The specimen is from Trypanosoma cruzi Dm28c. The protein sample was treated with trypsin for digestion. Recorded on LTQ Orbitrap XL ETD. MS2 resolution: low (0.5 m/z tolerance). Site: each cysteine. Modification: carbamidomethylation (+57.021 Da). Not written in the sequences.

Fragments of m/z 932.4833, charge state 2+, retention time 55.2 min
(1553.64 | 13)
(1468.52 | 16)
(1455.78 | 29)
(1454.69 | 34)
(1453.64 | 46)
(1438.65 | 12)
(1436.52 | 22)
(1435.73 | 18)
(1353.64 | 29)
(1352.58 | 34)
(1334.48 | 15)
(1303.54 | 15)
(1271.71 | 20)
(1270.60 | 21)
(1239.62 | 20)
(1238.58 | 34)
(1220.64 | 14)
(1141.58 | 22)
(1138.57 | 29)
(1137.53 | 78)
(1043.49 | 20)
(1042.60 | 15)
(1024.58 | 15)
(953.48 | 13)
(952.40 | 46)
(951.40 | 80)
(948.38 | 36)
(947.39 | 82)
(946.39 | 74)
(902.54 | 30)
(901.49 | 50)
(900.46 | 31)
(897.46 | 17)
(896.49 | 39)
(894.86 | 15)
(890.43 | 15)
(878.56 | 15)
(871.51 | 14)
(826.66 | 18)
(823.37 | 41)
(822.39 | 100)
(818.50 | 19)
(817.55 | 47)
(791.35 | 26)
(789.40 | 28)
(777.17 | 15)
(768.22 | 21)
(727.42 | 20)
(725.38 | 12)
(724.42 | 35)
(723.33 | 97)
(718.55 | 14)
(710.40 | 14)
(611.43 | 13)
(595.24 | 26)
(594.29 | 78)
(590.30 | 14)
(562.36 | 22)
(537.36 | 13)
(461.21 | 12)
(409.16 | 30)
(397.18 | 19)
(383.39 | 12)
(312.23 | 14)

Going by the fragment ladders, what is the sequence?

With m/z 932.4833 and charge 2+, the precursor has a neutral mass of 1862.952 Da.

Beginning at water plus a proton (19.018), read the y ions from the C-terminus:
y? 409.16: +390.14 = residues left unassigned
y? 537.36: +128.20 = K/Q
y? 594.29: +56.93 = G
y? 723.33: +129.04 = E
y? 822.39: +99.06 = V
y? 951.40: +129.01 = E
y? 1137.53: +186.13 = W
y? 1238.58: +101.05 = T
y? 1352.58: +114.00 = N
y? 1453.64: +101.06 = T
Difference between MH+ and the last y ion: 410.32 = residues left unassigned

b series read N-terminus first; origin at a proton (1.007):
b? 312.23: +311.22 = residues left unassigned
b? 727.42: +415.19 = residues left unassigned
b? 1042.60: +315.18 = perhaps E + W (order unknown)
b? 1141.58: +98.98 = V
b? 1270.60: +129.02 = E
b? 1455.78: +185.18 = perhaps A + N, or G + K/Q (order unknown)
From the final b ion to the full peptide (MH+, water subtracted): 390.17 = residues left unassigned

The complement of y 1453.64 lies 99.10 from b 312.23: V

Together the steps give [311.22]VTNTWEVEG(K/Q)[390.14], with each open stretch written as its mass.

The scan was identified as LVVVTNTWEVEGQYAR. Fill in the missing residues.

- LVV: calculated 311.221, observed 311.22
- YAR: calculated 390.202, observed 390.14
Peptide mass: 1862.953 Da (calculated).

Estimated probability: 99%
Labelled peaks: 409.16: y3, 537.36: y4, 594.29: y5, 723.33: y6, 822.39: y7, 951.40: y8, 1137.53: y9, 1238.58: y10, 1352.58: y11, 1453.64: y12, 826.66: y14++, 312.23: b3, 727.42: b7, 1042.60: b9, 1141.58: b10, 1270.60: b11, 1455.78: b13, 710.40: b7-NH3, 896.49: b8-NH3, 1024.58: b9-H2O, 1438.65: b13-NH3, 595.24: y5 isotope, 724.42: y6 isotope, 823.37: y7 isotope, 897.46: b8-NH3 isotope, 952.40: y8 isotope, 1138.57: y9 isotope, 1239.62: y10 isotope, 1271.71: b11 isotope, 1353.64: y11 isotope, 1454.69: y12 isotope